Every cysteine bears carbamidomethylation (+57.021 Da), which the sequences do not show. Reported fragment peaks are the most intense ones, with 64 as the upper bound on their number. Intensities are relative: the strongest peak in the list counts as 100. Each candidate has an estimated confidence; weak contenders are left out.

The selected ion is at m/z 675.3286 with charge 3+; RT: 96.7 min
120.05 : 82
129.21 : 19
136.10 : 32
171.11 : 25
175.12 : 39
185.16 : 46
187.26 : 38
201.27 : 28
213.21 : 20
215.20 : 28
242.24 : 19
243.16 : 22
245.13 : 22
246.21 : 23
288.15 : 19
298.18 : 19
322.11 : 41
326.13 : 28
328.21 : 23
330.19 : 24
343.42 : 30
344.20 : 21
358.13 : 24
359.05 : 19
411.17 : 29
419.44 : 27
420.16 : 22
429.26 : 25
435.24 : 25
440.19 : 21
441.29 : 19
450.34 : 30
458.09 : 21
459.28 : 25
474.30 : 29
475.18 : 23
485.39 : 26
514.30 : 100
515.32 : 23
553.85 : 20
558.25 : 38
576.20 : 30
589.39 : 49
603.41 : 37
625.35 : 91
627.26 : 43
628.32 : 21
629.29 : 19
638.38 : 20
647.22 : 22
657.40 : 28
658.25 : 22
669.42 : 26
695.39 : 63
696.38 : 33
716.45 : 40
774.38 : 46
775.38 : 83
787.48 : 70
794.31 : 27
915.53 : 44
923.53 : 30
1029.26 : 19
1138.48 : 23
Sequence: LQAIM(ox)DM(ox)DVGAMMTVIPR
Est. probability: 0.20
Not ruled out: LQAIM(ox)DMDVGAM(ox)MTVIPR - 0.15; LQAIMDM(ox)DVGAM(ox)MTVIPR - 0.05; KTHNQGVFDVYSPDM(ox)LR via the M+1 peak - 0.05
Neutral mass: 2022.964 Da
Ions assigned for the leading candidate:
120.05 : 82 unassigned
129.21 : 19 unassigned
136.10 : 32 unassigned
171.11 : 25 unassigned
175.12 : 39 y1
185.16 : 46 unassigned
187.26 : 38 unassigned
201.27 : 28 unassigned
213.21 : 20 unassigned
215.20 : 28 unassigned
242.24 : 19 b2
243.16 : 22 unassigned
245.13 : 22 unassigned
246.21 : 23 unassigned
288.15 : 19 unassigned
298.18 : 19 unassigned
322.11 : 41 unassigned
326.13 : 28 unassigned
328.21 : 23 unassigned
330.19 : 24 unassigned
343.42 : 30 unassigned
344.20 : 21 unassigned
358.13 : 24 unassigned
359.05 : 19 unassigned
411.17 : 29 unassigned
419.44 : 27 unassigned
420.16 : 22 unassigned
429.26 : 25 unassigned
435.24 : 25 unassigned
440.19 : 21 unassigned
441.29 : 19 unassigned
450.34 : 30 unassigned
458.09 : 21 unassigned
459.28 : 25 unassigned
474.30 : 29 unassigned
475.18 : 23 unassigned
485.39 : 26 unassigned
514.30 : 100 unassigned
515.32 : 23 unassigned
553.85 : 20 b10(2+)
558.25 : 38 unassigned
576.20 : 30 unassigned
589.39 : 49 b11(2+)
603.41 : 37 unassigned
625.35 : 91 unassigned
627.26 : 43 unassigned
628.32 : 21 unassigned
629.29 : 19 unassigned
638.38 : 20 unassigned
647.22 : 22 unassigned
657.40 : 28 unassigned
658.25 : 22 unassigned
669.42 : 26 unassigned
695.39 : 63 unassigned
696.38 : 33 unassigned
716.45 : 40 y6
774.38 : 46 unassigned
775.38 : 83 unassigned
787.48 : 70 unassigned
794.31 : 27 unassigned
915.53 : 44 unassigned
923.53 : 30 unassigned
1029.26 : 19 unassigned
1138.48 : 23 unassigned

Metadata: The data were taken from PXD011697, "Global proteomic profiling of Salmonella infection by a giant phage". The sample was prepared from Salmonella phage SPN3US. Recorded for this sample: material: cells; medium: M9CA medium with glucose. Enzyme used for proteolysis: trypsin. What were the spectra measured on? Orbitrap Fusion Lumos. Fragments were measured at unit resolution, so match them within 0.5 m/z.